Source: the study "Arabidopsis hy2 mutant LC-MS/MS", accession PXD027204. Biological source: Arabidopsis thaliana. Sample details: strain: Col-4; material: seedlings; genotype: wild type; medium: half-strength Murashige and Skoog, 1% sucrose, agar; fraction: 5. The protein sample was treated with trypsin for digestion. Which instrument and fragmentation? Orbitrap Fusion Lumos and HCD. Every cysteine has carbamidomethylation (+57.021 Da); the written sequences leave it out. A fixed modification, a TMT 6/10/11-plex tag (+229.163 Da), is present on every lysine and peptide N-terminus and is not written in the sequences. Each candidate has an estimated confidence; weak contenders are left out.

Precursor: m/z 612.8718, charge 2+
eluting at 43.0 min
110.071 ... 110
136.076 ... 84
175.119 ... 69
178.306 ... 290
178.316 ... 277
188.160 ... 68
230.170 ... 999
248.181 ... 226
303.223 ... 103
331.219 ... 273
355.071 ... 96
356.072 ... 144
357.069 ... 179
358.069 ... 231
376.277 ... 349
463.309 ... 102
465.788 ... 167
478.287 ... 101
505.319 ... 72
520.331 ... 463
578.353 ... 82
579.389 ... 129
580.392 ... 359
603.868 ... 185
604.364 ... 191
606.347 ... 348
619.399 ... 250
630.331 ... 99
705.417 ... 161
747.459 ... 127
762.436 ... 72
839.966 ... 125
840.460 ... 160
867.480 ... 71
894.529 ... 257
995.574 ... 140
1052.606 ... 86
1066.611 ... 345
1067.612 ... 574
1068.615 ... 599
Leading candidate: TFQVGSK
Probability correct: 0.99
PTMs: only the fixed ones
Formula: C50[13C]8H95N11[15N]2O15
Calculated monoisotopic mass: 1223.7280 Da
Precursor mass error: +0.9 ppm
Matched intensity: 46%
Bond coverage: 6 of 6
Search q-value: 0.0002
Neutral mass: 1223.729 Da
Residues whose order the peaks leave open: none
Ions assigned:
tag ion	230.17
y3+	520.33
y1+	376.28
b3+	606.35
b1+	331.22
y6+	894.53
y4+	619.40
precursor-NH3++	604.36
precursor-H2O++	603.87
b4+	705.42
y5+	747.46
a1+	303.22
y2+	463.31
b2+	478.29
a3+	578.35
b5+	762.44